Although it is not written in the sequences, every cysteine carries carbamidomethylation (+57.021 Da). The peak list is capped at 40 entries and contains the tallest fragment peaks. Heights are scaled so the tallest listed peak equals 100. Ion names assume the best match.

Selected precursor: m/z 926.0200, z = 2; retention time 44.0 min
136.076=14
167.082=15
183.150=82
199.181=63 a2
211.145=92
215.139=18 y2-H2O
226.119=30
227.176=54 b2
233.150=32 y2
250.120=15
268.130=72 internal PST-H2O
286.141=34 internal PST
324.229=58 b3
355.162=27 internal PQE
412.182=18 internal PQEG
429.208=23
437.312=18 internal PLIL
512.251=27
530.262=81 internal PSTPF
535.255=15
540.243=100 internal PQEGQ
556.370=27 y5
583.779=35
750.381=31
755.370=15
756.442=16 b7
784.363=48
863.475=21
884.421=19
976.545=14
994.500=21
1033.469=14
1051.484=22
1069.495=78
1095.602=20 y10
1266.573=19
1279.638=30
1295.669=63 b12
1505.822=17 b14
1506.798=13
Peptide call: IIPSTPFPQEGQPLILT - 0.80

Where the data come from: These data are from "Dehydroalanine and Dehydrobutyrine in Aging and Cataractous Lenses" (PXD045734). The sample material stems from Homo sapiens. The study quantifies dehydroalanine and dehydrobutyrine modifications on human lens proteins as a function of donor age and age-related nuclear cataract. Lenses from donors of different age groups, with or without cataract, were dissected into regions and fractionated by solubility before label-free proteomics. Sample conditions: material: lens fiber cells; extract: urea-insoluble fraction. Protease for the digest: trypsin. The measurements used Q Exactive as the mass spectrometer and HCD for fragmentation.